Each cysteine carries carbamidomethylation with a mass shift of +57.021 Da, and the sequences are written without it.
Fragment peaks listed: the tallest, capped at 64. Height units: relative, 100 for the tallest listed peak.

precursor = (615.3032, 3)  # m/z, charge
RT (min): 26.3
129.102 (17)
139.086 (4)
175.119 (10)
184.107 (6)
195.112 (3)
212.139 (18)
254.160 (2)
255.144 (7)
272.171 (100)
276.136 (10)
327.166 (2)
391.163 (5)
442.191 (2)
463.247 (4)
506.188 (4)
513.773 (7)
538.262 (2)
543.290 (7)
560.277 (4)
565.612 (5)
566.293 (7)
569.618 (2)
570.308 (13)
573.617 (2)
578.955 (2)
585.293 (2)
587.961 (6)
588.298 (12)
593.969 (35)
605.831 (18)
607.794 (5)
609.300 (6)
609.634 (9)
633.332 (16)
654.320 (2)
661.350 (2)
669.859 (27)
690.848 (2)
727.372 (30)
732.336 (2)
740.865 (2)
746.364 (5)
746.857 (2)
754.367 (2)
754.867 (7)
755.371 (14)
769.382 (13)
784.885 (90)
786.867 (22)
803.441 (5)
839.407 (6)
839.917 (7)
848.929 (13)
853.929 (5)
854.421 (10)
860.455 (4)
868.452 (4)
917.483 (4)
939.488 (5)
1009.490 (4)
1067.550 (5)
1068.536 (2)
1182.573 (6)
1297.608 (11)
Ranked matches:
1. M[Oxidation]KDDQALTRPEAAEPR, secure, 99%
Elemental formula: C75H126N24O28S
Intensity explained: 72%
Cleavages seen: 12 of 15
Protein match: Fibroblast growth factor receptor-like 1 (FGFRL1, Q8N441)
Residues: 185-200
Species: Homo sapiens
Observed mass: 1842.888 Da
Order taken from the database: P10-E11, A12-E14
Matched peaks: y1 175.119 | y2 272.171 | y5 543.290 | y7 769.382 | y8++ 463.247 | y9++ 513.773 | y10++ 570.308 | y11++ 605.831 | y12++ 669.859 | y13++ 727.372 | y14++ 784.885 | y15++ 848.929 | y15+++ 566.293 | b2 276.136 | b3 391.163 | b4 506.188 | b9++ 538.262 | b14++ 786.867 | y2-H2O 254.160 | y2-NH3 255.144 | y6-H2O 654.320 | y9-NH3 1009.490 | y12-NH3++ 661.350 | y15-H2O++ 839.917 | b2-CH4SO 212.139 | b3-CH4SO 327.166 | b4-CH4SO 442.191 | b7-CH4SO 754.367 | prec-CH4SO+++ 593.969 | prec-H2O+++ 609.300 | prec-NH3+++ 609.634

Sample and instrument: Source organism: Homo sapiens. Acquired with HCD fragmentation.